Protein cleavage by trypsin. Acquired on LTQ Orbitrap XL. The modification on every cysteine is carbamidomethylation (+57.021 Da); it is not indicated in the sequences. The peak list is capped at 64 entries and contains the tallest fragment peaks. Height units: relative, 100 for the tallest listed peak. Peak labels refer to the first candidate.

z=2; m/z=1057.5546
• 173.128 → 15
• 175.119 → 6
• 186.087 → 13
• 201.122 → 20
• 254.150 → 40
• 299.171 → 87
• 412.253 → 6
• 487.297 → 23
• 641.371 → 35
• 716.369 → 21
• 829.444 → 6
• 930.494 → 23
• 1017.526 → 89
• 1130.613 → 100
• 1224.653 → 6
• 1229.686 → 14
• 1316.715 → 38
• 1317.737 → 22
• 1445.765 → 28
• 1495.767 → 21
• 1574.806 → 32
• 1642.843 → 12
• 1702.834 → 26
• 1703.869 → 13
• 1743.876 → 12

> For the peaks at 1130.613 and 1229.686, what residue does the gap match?
The gap is 99.073, which matches valine (V), residue mass 99.068.

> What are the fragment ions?
173.128 internal LS-CO; 175.119 y1; 186.087 b2; 201.122 internal LS; 299.171 b3; 412.253 b4; 487.297 y4; 716.369 y6; 829.444 y7; 930.494 y8; 1017.526 y9; 1130.613 y10; 1229.686 y11; 1316.715 y12; 1445.765 y13; 1495.767 b14-NH3; 1574.806 y14; 1702.834 y15

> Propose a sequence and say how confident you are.
NALLQEESVLSTINDALQR, confident

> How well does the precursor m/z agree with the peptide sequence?
Calc. m/z 1057.5580, error -3.2 ppm.